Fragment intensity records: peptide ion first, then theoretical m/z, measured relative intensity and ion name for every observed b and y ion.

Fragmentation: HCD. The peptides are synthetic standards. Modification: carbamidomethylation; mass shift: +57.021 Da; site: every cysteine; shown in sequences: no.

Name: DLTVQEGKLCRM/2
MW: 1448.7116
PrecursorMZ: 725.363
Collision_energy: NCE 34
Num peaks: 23
150.058 11 y1
229.118 724 b2
306.159 110 y2
330.166 900 b3
382.699 22 y6++
429.234 77 b4
447.220 33 y7++
466.190 241 y3
511.250 198 y8++
557.293 33 b5
560.784 263 y9++
579.274 362 y4
611.308 384 y10++
650.838 55 b11++
667.850 99 y11++
686.336 22 b6
707.369 132 y5
764.391 845 y6
893.433 724 y7
984.536 22 b9
1021.492 999 y8
1120.560 318 y9
1221.608 165 y10

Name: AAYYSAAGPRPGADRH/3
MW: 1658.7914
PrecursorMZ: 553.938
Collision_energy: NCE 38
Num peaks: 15
143.081 190 b2
156.077 200 y1
306.145 170 b3
312.178 230 y2
404.712 30 y7++
453.239 50 y8++
481.749 140 y9++
517.268 180 y10++
552.786 210 y11++
596.302 999 y12++
652.316 150 y6
677.834 719 y13++
759.366 320 y14++
794.884 50 y15++
808.417 50 y7

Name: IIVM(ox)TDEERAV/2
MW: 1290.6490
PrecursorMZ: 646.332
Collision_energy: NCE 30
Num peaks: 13
227.175 999 b2
326.244 220 b3
345.224 80 y3
473.279 80 b4
474.267 130 y4
483.713 250 y8++
533.248 480 y9++
603.310 140 y5
718.337 250 y6
819.384 839 y7
966.420 709 y8
1065.488 949 y9
1178.572 90 y10

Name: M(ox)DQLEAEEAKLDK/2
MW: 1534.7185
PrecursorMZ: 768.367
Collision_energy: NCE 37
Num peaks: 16
147.113 200 y1
262.140 330 y2
263.070 569 b2
375.224 320 y3
391.128 999 b3
452.243 30 y8++
503.319 300 y4
504.212 110 b4
574.356 280 y5
703.398 170 y6
832.441 200 y7
903.478 380 y8
1032.521 380 y9
1145.605 240 y10
1273.663 30 y11
1388.690 30 y12

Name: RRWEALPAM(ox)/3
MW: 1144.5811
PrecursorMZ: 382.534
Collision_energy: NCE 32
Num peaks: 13
157.108 20 b2++
166.053 470 y1
237.090 30 y2
314.669 370 b4++
334.143 20 y3
350.188 509 b5++
406.730 999 b6++
455.256 480 b7++
490.775 180 b8++
628.331 20 b4
699.369 70 b5
812.453 80 b6
909.505 10 b7

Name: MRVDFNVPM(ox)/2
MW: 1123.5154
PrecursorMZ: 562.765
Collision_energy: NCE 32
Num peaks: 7
166.053 160 y1
263.106 999 y2
362.174 20 y3
502.244 80 b4
649.313 30 b5
763.356 350 b6
862.424 280 b7

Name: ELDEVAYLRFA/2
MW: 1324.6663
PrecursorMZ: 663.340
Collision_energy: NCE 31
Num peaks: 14
237.123 50 y2
243.134 90 b2
358.161 110 b3
393.224 170 y3
487.203 120 b4
506.309 230 y4
586.272 20 b5
657.309 20 b6
669.372 440 y5
740.409 999 y6
839.477 320 y7
968.520 130 y8
1083.547 300 y9
1089.557 20 b9

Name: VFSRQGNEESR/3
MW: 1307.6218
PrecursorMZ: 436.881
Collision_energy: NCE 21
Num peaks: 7
247.144 80 b2
262.151 30 y2
391.194 20 y3
488.234 10 y8++
520.236 20 y4
531.750 999 y9++
605.284 649 y10++

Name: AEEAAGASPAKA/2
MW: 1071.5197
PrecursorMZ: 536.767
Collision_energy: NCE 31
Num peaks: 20
201.087 999 b2
218.150 120 y2
289.187 40 y3
330.130 460 b3
336.687 30 y8++
386.240 420 y4
401.167 300 b4
436.727 40 y10++
472.204 100 b5
473.272 300 y5
529.225 40 b6
544.309 110 y6
600.262 40 b7
601.330 849 y7
672.367 729 y8
687.294 40 b8
743.405 539 y9
872.447 579 y10
983.479 20 b11
1001.490 10 y11

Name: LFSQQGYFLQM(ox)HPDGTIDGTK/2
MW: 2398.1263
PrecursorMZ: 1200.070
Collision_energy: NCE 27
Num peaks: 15
305.182 856 y3
420.209 285 y4
604.309 143 b5
691.362 571 y7
806.389 143 y8
903.442 999 y9
1040.501 285 y10
1069.994 428 y19++
1187.536 285 y11
1315.595 143 y12
1359.640 143 b11
1428.679 143 y13
1496.699 285 b12
1575.747 143 y14
1708.779 143 b14

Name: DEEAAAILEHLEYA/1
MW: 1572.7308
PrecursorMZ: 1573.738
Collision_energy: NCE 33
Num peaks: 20
245.077 80 b2
253.118 60 y2
374.119 120 b3
445.157 200 b4
516.194 420 b5
587.231 999 b6
632.304 749 y5
700.315 619 b7
761.346 200 y6
813.399 260 b8
874.430 230 y7
942.441 250 b9
987.515 110 y8
1058.552 90 y9
1079.500 629 b10
1129.589 40 y10
1192.584 420 b11
1321.627 440 b12
1458.711 30 y13
1484.690 120 b13

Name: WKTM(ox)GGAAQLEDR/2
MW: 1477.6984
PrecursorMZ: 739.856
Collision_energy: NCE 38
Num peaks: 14
175.119 754 y1
290.146 368 y2
315.182 333 b2
416.229 175 b3
419.188 105 y3
532.273 158 y4
646.817 123 y12++
660.331 105 y5
731.368 280 y6
802.405 158 y7
859.427 263 y8
916.448 999 y9
1063.484 123 y10
1164.531 263 y11

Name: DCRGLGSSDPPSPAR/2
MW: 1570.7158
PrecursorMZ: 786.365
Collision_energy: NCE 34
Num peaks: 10
175.119 40 y1
276.065 10 b2
343.209 10 y3
432.166 20 b3
624.346 999 y6
728.852 80 y14++
833.357 240 b8
948.384 589 b9
970.459 10 y10
1140.564 10 y12

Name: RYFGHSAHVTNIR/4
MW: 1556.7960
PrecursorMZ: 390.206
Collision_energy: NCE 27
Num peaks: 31
175.119 90 y1
252.150 10 y4++
288.203 90 y2
301.685 40 y5++
319.488 170 b8+++
320.172 120 b2
331.164 90 b5++
345.521 70 y9+++
352.510 10 b9+++
364.528 10 y10+++
370.214 140 y6++
374.680 70 b6++
386.193 270 b10+++
402.246 400 y3
405.733 30 y7++
410.198 80 b7++
449.249 180 y8++
467.240 70 b3
478.728 480 b8++
503.294 999 y4
517.778 70 y9++
524.262 340 b4
528.262 20 b9++
546.289 40 y10++
602.362 190 y5
661.320 30 b5
739.421 30 y6
748.353 40 b6
810.458 20 y7
819.390 300 b7
897.490 20 y8